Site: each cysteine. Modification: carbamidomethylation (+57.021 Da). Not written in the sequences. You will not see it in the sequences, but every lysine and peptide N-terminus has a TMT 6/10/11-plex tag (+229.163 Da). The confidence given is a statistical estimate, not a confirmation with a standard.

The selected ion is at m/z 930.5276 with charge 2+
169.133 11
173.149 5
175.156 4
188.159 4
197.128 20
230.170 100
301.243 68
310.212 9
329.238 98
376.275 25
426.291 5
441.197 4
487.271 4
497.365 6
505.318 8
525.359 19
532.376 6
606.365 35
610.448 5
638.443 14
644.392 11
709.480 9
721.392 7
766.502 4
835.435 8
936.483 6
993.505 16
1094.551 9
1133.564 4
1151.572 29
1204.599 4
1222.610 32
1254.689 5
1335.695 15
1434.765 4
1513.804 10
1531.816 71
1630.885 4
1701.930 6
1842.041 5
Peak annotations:
y1 376.275
y2 505.318
y3 606.365
y4 721.392
y5 835.435
y6 936.483
y7 993.505
y8 1094.551
y9 1151.572
y10 1222.610
y11 1335.695
y12 1434.765
y13 1531.816
b1 329.238
b2 426.291
b3 525.359
b4 638.443
b5 709.480
b6 766.502
b11 1254.689
y9-H2O 1133.564
y10-H2O 1204.599
y13-H2O 1513.804
a1 301.243
a3 497.365
a4 610.448
int PV-CO 169.133
int PV 197.128
int PVI 310.212
whole tag 230.170
Best candidate: VPVIAGTGTNDTEK
Confidence: firm
Chemical formula: C75[13C]8H140N18[15N]2O27; Calculated monoisotopic mass: 1859.0406 Da; Mass error: +0.0 ppm; Explained intensity: 93%; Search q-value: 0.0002

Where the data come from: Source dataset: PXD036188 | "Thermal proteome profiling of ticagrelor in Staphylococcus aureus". The sample analysed here came from Staphylococcus aureus. Sample details: tmt mix: ticagrelor doses and temperatures (2D thermal proteome profiling). Digestion protease: trypsin. The spectra were recorded on Q Exactive.